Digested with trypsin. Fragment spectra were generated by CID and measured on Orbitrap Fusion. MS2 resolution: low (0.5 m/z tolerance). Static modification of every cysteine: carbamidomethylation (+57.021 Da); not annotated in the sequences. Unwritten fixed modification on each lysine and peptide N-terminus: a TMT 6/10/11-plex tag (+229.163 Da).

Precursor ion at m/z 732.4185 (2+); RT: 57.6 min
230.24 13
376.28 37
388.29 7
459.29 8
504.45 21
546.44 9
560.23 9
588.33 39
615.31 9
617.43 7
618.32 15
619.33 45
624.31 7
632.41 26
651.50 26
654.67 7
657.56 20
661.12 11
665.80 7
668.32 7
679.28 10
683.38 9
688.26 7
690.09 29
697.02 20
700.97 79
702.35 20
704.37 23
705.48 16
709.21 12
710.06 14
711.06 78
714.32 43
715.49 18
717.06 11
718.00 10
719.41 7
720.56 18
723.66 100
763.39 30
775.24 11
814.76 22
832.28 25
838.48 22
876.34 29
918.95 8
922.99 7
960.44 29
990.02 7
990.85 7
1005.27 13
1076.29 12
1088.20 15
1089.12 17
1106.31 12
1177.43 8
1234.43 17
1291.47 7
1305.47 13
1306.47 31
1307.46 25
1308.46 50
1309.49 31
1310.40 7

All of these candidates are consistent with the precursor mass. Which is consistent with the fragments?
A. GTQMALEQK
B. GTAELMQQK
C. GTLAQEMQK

The answer is GTAELMQQK, option B. The matched b and y ions number 8 for A, 15 for B and 7 for C.

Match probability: 99%
Assignments: y1 at 376.28; y2 at 504.45; y3 at 632.41; y4 at 763.39; y5 at 876.34; y8 at 1177.43; b2 at 388.29; b3 at 459.29; b4 at 588.33; b6 at 832.28; b7 at 960.44; y3-17 at 615.31; b5-18 at 683.38; p-18^2 at 723.66